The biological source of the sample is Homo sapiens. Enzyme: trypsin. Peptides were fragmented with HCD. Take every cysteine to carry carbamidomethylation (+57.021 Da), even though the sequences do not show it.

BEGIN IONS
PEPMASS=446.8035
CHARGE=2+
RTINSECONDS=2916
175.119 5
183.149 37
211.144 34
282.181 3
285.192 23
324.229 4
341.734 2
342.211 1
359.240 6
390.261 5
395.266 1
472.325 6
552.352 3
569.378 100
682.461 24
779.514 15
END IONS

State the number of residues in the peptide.
Residues: 8.

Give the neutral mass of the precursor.
From (m/z − 1.00728) × 2 we get 891.592 Da.

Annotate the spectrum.
175.12 (y1), 183.15 (a2), 211.14 (b2), 282.18 (internal-PIA), 285.19 (y5²⁺), 324.23 (b3), 341.73 (y6²⁺), 342.21 (y3-NH3), 359.24 (y3), 390.26 (y7²⁺), 395.27 (internal-LPIA), 472.33 (y4), 552.35 (y5-NH3), 569.38 (y5), 682.46 (y6), 779.51 (y7)

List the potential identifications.
LPLPIALR
ID confidence: 0.99

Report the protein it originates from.
Ras-related protein Rab-40B (RAB40B, Q12829), residues 212 to 219; it is shared, with other genes numbering 1.

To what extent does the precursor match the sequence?
Using the theoretical m/z of 446.8026, one obtains an error of +2.1 ppm.